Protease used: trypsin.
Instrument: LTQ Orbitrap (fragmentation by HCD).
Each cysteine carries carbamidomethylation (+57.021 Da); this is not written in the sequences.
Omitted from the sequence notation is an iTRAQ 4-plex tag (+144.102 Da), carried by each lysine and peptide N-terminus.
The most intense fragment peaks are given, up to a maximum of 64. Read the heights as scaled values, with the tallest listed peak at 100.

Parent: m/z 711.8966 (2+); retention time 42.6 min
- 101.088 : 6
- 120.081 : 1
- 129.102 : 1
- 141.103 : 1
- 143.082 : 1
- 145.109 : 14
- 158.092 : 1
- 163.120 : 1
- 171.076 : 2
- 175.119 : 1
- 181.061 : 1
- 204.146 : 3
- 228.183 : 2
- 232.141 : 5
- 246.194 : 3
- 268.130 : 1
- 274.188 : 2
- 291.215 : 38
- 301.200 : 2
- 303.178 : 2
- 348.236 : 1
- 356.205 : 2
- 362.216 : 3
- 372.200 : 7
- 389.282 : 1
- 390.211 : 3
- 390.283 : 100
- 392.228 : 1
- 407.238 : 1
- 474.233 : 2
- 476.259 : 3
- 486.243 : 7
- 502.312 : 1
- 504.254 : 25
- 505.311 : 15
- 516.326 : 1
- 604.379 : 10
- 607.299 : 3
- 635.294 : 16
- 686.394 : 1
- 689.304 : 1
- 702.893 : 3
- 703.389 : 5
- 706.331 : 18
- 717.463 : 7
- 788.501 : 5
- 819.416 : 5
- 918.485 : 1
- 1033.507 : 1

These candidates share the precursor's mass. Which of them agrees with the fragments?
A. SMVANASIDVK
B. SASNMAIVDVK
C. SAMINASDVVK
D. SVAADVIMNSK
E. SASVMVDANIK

B fits best. In terms of matched b and y ions, the counts are 6 for A, 15 for B, 7 for C, 2 for D and 4 for E.

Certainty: very strong, 99%
Peaks accounted for: 145.109 -> whole tag, 204.146 -> a1, 232.141 -> b1, 274.188 -> y1-NH3, 291.215 -> y1, 303.178 -> b2, 362.216 -> a3, 372.200 -> b3-H2O, 390.211 -> b3, 390.283 -> y2, 476.259 -> a4, 486.243 -> b4-H2O, 504.254 -> b4, 505.311 -> y3, 604.379 -> y4, 607.299 -> a5, 635.294 -> b5, 689.304 -> b6-NH3, 702.893 -> prec-H2O++, 703.389 -> prec-NH3++, 706.331 -> b6, 717.463 -> y5, 788.501 -> y6, 819.416 -> b7, 918.485 -> b8, 1033.507 -> b9